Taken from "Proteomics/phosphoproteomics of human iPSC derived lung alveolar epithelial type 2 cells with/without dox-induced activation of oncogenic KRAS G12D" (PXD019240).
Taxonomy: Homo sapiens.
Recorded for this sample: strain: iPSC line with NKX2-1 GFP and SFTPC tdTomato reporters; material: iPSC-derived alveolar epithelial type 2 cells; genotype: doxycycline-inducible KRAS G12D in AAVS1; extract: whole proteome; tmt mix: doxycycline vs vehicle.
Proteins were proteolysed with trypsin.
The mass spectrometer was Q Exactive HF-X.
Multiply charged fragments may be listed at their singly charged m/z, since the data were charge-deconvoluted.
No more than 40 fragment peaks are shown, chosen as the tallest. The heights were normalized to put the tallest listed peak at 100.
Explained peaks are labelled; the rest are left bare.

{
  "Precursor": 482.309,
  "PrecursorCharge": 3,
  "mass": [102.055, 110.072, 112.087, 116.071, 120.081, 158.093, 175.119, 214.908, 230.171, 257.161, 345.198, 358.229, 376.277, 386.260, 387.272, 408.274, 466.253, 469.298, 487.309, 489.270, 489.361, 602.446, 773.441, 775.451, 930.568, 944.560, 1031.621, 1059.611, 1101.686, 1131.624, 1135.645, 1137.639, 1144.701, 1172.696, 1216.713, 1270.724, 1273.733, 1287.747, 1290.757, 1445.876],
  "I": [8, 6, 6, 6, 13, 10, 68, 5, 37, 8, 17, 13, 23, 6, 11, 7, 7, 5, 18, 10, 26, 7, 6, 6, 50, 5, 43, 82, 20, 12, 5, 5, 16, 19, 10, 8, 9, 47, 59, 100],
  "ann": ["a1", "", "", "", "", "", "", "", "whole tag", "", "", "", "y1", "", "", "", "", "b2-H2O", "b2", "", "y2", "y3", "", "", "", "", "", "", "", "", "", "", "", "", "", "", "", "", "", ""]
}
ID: EK(tmt)INELLK(tmt)
Est. probability: 65%
Measured neutral mass: 1443.905 Da